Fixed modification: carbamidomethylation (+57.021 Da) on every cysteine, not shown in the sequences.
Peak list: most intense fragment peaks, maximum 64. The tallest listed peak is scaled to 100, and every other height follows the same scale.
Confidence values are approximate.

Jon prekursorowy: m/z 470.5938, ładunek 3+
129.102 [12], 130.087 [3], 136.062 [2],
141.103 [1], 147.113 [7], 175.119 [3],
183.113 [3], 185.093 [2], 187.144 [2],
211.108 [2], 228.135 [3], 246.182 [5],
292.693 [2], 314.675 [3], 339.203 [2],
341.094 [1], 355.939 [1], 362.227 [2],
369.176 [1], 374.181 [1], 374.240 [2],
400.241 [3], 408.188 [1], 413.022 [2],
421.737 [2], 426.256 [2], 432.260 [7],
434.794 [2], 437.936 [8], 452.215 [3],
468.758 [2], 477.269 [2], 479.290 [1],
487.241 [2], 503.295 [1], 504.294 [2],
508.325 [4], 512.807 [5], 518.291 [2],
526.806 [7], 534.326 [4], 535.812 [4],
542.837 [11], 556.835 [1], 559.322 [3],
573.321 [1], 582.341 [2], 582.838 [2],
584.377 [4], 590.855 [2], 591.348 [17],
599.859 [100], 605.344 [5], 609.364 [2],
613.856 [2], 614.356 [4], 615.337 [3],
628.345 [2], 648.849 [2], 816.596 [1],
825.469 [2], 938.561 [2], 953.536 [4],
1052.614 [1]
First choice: INS(ph)FRKPLQVK [99%]
Modified residues: phosphorylation on S3 | Chemical formula: C61H105N18O18P | Calculated mass: 1408.7592 Da | Precursor mass error: +0.3 ppm | Intensity explained: 57% | Observed mass: 1408.760 Da
Annotated peaks:
m/z 599.859: y10-98^2+
m/z 129.102: y1-18
m/z 542.837: y9-98^2+
m/z 437.936: precursor-98^3+
m/z 147.113: y1
m/z 246.182: y2
m/z 508.325: y8^2+
m/z 584.377: y5
m/z 228.135: b2
m/z 130.087: y1-17
m/z 211.108: b2-17
m/z 825.469: b7-98
m/z 648.849: y10^2+
m/z 938.561: b8-98
m/z 339.203: internal PLQ
m/z 292.693: y5^2+
m/z 434.794: y7^2+
m/z 374.240: y3

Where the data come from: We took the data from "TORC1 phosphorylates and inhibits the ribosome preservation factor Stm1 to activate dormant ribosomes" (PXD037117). The study's record names Saccharomyces cerevisiae and Homo sapiens. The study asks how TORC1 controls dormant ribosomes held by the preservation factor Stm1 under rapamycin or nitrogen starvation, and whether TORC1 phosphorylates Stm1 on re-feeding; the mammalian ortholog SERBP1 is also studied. Sample conditions: extract: phosphopeptides (Fe(III)-IMAC enrichment). Tandem mass spectra were obtained on Orbitrap Fusion Lumos.